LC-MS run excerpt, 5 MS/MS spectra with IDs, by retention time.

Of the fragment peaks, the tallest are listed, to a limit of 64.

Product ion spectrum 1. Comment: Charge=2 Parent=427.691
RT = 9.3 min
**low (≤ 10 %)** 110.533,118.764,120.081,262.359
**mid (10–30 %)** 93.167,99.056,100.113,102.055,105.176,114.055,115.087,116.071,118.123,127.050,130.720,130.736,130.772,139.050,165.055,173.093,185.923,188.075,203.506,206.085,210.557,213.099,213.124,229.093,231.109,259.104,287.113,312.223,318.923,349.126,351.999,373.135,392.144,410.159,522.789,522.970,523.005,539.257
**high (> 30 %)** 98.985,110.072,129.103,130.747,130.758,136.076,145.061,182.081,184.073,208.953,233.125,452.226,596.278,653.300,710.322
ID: GSGGGSGGRY
Confidence in the match: secure, 99%
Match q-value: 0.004
Fragment annotation: {"b2-H2O": 127.050, "imm. Y": 136.076, "b2": 145.061, "y1": 182.081, "b3-H2O": 184.073, "a4": 231.109, "b4": 259.104, "y4": 452.226, "y5": 539.257, "y6": 596.278, "y7": 653.300, "y8": 710.322}

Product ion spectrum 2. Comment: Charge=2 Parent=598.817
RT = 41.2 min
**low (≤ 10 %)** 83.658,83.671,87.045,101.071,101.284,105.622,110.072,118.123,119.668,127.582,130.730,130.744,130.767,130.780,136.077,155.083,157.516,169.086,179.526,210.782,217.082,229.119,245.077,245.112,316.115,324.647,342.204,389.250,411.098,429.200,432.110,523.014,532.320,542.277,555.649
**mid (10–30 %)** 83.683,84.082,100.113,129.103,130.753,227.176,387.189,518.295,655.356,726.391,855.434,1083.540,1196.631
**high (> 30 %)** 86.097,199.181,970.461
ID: ILDEAHERTL
Confidence in the match: probable, 85%
Alternative assignments: ILDEAHERTI, outside chance, 10%
Leucine and isoleucine cannot be told apart here.
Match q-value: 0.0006
Fragment annotation for the first candidate: {"imm. L/I": 86.097, "imm. H": 110.072, "a2": 199.181, "int. DE-CO": 217.082, "b2": 227.176, "int. LD": 229.119, "int. DE": 245.077, "int. DEA": 316.115, "b3": 342.204, "y3": 389.250, "int. LDEA": 429.200, "y4": 518.295, "y5": 655.356, "y6": 726.391, "y7": 855.434, "y8": 970.461, "y9": 1083.540, "precursor": 1196.631}

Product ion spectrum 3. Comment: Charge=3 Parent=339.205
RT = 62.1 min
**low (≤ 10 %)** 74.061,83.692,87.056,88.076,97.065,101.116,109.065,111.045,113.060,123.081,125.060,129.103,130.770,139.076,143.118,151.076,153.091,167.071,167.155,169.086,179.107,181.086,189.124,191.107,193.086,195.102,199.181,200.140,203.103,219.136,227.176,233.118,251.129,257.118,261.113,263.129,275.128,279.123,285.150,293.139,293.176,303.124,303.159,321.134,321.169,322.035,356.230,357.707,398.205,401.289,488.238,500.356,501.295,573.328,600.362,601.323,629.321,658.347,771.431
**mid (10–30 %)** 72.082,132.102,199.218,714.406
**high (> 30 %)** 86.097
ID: ILHHVNIGL
Confidence in the match: probable, 85%
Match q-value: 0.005
Fragment annotation: {"imm. V": 72.082, "imm. L/I": 86.097, "imm. N": 87.056, "y1": 132.102, "y2": 189.124, "a2": 199.181, "b2": 227.176, "int. HH": 275.128, "b6++": 357.707, "int. HHVN": 488.238, "b4": 501.295, "b5": 600.362, "b6": 714.406}

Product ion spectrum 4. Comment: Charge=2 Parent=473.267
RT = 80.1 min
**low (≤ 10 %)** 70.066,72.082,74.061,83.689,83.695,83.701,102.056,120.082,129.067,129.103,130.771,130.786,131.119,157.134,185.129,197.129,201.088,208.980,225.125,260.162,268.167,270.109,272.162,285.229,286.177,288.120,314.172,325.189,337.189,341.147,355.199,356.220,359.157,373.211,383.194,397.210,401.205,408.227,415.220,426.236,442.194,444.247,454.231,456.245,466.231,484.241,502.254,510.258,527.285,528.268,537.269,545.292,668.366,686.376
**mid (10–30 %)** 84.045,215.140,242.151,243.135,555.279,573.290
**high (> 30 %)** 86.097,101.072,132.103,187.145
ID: TLAESALQL
Confidence in the match: secure, 99%
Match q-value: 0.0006
Fragment annotation: {"a1": 74.061, "imm. E-H2O": 84.045, "imm. L/I": 86.097, "imm. Q": 101.072, "imm. E": 102.056, "y1": 132.103, "int. LA-CO": 157.134, "int. LA": 185.129, "a2": 187.145, "b2-H2O": 197.129, "int. AE": 201.088, "b2": 215.140, "y2-H2O": 242.151, "y2-NH3": 243.135, "y2": 260.162, "b3-H2O": 268.167, "int. AES-H2O": 270.109, "int. SAL": 272.162, "b3": 286.177, "int. AES": 288.120, "int. LAE": 314.172, "y3-NH3": 356.220, "int. AESA": 359.157, "b4-H2O": 397.210, "int. LAES": 401.205, "b4": 415.220, "b5-H2O": 484.241, "b5": 502.254, "a6": 545.292, "b6-H2O": 555.279, "b6": 573.290, "b7-H2O": 668.366, "b7": 686.376}

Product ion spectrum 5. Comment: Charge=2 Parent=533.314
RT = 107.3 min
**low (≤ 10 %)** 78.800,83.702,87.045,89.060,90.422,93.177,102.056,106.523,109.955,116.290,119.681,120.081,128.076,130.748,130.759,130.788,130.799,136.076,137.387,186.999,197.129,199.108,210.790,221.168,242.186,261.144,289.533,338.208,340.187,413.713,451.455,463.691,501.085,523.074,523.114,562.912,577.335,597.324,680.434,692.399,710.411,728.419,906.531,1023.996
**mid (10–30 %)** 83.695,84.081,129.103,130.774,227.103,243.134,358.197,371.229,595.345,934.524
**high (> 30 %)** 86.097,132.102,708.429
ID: (pyro)-QLIKELPEL
Confidence in the match: secure, 99%
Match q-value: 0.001
Fragment annotation: {"imm. K-NH3": 84.081, "imm. L/I": 86.097, "imm. E": 102.056, "y1": 132.102, "a2": 197.129, "int. PE-CO": 199.108, "int. PE": 227.103, "int. IK": 242.186, "y2-H2O": 243.134, "y2": 261.144, "b3": 338.208, "y3-H2O": 340.187, "y3": 358.197, "int. IKE": 371.229, "b5-H2O": 577.335, "b5": 595.345, "a6": 680.434, "b6": 708.429, "y6-H2O": 710.411, "y6": 728.419, "a8": 906.531, "b8": 934.524}

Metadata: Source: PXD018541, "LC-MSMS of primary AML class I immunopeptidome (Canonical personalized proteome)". Sample from Homo sapiens. Experimental condition: material: leukemic blasts; clinical group: acute myeloid leukemia; extract: MHC class I peptides. Prep note: protease digestion skipped. Measured on Q Exactive HF.